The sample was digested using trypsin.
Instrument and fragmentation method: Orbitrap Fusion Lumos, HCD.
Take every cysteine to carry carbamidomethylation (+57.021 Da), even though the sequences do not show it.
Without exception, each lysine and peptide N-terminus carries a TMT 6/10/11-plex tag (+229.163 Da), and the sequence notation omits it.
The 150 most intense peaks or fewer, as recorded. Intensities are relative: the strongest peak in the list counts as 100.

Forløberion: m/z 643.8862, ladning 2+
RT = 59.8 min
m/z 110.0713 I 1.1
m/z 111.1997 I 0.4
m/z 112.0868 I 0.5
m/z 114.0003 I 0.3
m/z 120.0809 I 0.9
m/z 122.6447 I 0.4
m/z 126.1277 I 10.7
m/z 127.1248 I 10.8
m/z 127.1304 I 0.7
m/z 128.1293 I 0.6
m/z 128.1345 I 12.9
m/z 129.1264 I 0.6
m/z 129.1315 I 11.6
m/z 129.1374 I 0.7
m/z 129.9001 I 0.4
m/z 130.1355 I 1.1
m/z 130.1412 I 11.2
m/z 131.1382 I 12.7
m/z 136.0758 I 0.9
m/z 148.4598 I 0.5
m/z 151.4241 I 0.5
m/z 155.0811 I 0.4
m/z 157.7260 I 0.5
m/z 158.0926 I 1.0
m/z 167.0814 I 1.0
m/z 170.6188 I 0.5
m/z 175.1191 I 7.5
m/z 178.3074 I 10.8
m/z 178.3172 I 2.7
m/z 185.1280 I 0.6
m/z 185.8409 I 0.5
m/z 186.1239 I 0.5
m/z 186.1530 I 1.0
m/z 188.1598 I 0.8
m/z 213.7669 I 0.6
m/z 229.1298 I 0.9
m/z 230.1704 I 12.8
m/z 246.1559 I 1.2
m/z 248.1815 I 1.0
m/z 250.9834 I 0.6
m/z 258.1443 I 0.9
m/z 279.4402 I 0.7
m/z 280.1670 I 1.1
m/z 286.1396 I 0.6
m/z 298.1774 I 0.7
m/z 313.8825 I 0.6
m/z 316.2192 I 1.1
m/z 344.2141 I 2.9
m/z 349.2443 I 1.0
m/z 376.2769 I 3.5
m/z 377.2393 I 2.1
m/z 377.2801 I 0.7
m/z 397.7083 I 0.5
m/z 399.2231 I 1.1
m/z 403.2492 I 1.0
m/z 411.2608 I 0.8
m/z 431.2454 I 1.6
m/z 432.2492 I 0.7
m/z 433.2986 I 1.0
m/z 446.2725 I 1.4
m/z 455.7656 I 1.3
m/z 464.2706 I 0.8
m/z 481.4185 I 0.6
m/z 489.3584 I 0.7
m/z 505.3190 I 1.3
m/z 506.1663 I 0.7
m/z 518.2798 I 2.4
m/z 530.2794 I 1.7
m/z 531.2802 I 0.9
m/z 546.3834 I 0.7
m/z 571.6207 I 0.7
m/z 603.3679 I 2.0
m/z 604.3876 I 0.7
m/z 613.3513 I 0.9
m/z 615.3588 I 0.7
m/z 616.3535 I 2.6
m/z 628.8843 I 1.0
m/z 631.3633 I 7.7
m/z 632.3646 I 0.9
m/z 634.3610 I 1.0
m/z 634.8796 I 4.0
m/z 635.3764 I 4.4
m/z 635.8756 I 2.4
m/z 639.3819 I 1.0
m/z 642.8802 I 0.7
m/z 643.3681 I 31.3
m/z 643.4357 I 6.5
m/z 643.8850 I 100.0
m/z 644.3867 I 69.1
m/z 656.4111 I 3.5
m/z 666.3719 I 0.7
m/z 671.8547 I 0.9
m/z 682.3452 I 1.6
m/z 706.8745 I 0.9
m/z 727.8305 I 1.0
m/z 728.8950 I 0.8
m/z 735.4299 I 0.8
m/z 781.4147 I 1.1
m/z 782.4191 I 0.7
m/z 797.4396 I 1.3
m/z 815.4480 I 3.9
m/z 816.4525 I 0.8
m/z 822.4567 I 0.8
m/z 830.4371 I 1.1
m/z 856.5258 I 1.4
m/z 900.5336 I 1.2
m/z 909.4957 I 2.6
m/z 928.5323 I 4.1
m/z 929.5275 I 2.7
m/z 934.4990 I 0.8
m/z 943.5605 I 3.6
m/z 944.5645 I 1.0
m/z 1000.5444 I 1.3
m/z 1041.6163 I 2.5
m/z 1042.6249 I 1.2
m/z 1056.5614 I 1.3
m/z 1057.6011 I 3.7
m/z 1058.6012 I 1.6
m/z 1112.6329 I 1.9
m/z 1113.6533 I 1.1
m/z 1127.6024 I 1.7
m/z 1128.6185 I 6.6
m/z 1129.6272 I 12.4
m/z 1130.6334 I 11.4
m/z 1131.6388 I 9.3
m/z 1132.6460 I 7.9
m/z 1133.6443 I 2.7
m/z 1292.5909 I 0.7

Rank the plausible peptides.
1. NSSLPSLIAR 0.99

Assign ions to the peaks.
| m/z | ion |
|---|---|
| 112.09 | R-17 immonium |
| 126.13 | tag reporter |
| 127.12 | tag reporter |
| 127.13 | tag reporter |
| 128.13 | tag reporter |
| 128.13 | tag reporter |
| 129.13 | tag reporter |
| 129.13 | tag reporter |
| 129.14 | tag reporter |
| 130.14 | tag reporter |
| 130.14 | tag reporter |
| 131.14 | tag reporter |
| 158.09 | y1-17 |
| 175.12 | y1 |
| 229.13 | y2-17 |
| 230.17 | cleaved tag |
| 246.16 | y2 |
| 280.17 | internal SLP-18 |
| 298.18 | internal SLP |
| 316.22 | a1 |
| 344.21 | b1 |
| 403.25 | a2 |
| 411.26 | internal LPSL |
| 431.25 | b2 |
| 432.25 | b2 isotope |
| 518.28 | b3 |
| 603.37 | a4 |
| 613.35 | b4-18 |
| 631.36 | b4 |
| 632.36 | b4 isotope |
| 634.88 | precursor-18^2 |
| 635.38 | precursor-17^2 |
| 635.88 | precursor-17^2 isotope |
| 639.38 | y6-17 |
| 643.89 | precursor^2 |
| 644.39 | precursor^2 isotope |
| 656.41 | y6 |
| 797.44 | b6-18 |
| 815.45 | b6 |
| 816.45 | b6 isotope |
| 856.53 | y8 |
| 900.53 | a7 |
| 928.53 | b7 |
| 929.53 | b7 isotope |
| 943.56 | y9 |
| 944.56 | y9 isotope |
| 1041.62 | b8 |
| 1042.62 | b8 isotope |